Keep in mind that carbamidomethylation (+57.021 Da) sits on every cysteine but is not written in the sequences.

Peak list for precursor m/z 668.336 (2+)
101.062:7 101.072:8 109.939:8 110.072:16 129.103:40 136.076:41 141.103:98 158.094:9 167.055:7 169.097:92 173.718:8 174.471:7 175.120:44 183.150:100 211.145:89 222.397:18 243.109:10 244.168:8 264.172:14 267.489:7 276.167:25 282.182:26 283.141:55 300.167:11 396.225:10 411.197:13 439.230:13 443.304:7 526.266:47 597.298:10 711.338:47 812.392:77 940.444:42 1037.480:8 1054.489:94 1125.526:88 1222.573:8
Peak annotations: {"y1 +R": 175.12, "y2 +T": 276.17, "y3 +Y": 439.23, "y4 +S": 526.27, "y5 +A": 597.30, "y6 +N": 711.34, "y7 +T": 812.39, "y8 +Q": 940.44, "y9 +N": 1054.49, "y10 +A": 1125.53, "y11 +P": 1222.57, "b2 +LP": 211.15, "b3 +A": 282.18, "b4 +N": 396.23, "y1-NH3": 158.09, "y9-NH3": 1037.48, "b3-H2O": 264.17, "a2": 183.15, "internal-PA-CO": 141.10, "internal-PA": 169.10, "internal-NQ": 243.11, "internal-PAN": 283.14, "internal-PANQ": 411.20, "imm Q": 101.07, "imm Y": 136.08}
Suggested sequence: LPANQTNASYTR - 99%
Calculated mass: 1334.6579 Da
Bonds covered: 11 of 11
Taxon: Sordaria macrospora
Observed mass: 1334.657 Da
Residues the ladder does not order: none

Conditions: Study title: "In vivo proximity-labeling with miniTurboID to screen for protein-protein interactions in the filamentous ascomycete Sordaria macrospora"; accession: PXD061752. The sample originates from Sordaria macrospora. Proximity labeling (BioID) with a smaller miniTurboID biotin ligase was tested in the filamentous fungus Sordaria macrospora, using the STRIPAK interactor SCI1 as bait. Strains expressing SCI1-TurboID, SCI1-miniTurboID (complementing a sci1 deletion) or free TurboID (control) were grown in three biological replicates, and biotinylated proteins were enriched and identified by label-free LC-MS. Sample conditions: material: mycelium, biotin affinity-enriched proteins; medium: Biomalt maize medium. Peptides were produced with trypsin as the protease. The measurements were made on Q Exactive HF. Where isotope peaks gave a fragment's charge, it was converted to its singly charged m/z.